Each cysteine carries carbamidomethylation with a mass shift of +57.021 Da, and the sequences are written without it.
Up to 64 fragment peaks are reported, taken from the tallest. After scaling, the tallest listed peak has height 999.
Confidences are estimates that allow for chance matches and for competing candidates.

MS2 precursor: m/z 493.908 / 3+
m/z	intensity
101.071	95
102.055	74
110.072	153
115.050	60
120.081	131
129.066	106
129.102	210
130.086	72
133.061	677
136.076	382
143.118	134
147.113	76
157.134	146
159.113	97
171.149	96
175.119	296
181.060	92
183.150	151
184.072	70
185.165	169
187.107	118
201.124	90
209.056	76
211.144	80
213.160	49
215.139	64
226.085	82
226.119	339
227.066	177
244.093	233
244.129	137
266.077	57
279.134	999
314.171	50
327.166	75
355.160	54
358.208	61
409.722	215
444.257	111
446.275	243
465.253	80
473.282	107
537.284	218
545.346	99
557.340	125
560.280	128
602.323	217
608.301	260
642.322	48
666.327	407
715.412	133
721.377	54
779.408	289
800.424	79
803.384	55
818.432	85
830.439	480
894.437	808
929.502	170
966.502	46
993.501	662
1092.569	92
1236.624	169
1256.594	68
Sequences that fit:
1. DQGSVVDIESM[+15.9949]KR (prob. 0.99)
Elemental formula: C59H102N18O24S
Calculated monoisotopic mass: 1478.7035 Da
Explained intensity: 46%
Bond coverage: 8 of 12
Measured neutral mass: 1478.702 Da
Assignments:
| m/z | ion |
|---|---|
| 175.119 | y1 +R |
| 537.284 | y4 +SM[+15.9949]K |
| 666.327 | y5 +E |
| 779.408 | y6 +I |
| 894.437 | y7 +D |
| 993.501 | y8 +V |
| 1092.569 | y9 +V |
| 1236.624 | y11 +GS |
| 244.093 | b2 +DQ |
| 473.282 | y4-CH4SO |
| 602.323 | y5-CH4SO |
| 715.412 | y6-CH4SO |
| 830.439 | y7-CH4SO |
| 929.502 | y8-CH4SO |
| 226.085 | b2-H2O |
| 227.066 | b2-NH3 |
| 226.119 | internal GSV-H2O |
| 244.129 | internal GSV |
| 314.171 | internal VVD |
| 101.071 | immonium Q |
| 102.055 | immonium E |

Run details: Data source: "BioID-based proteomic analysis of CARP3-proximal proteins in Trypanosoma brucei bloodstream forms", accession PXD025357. The sample originates from Trypanosoma brucei. Peptides were generated by digestion with trypsin. Spectrometer: Q Exactive. Note that fragments of known charge are reported as if singly charged.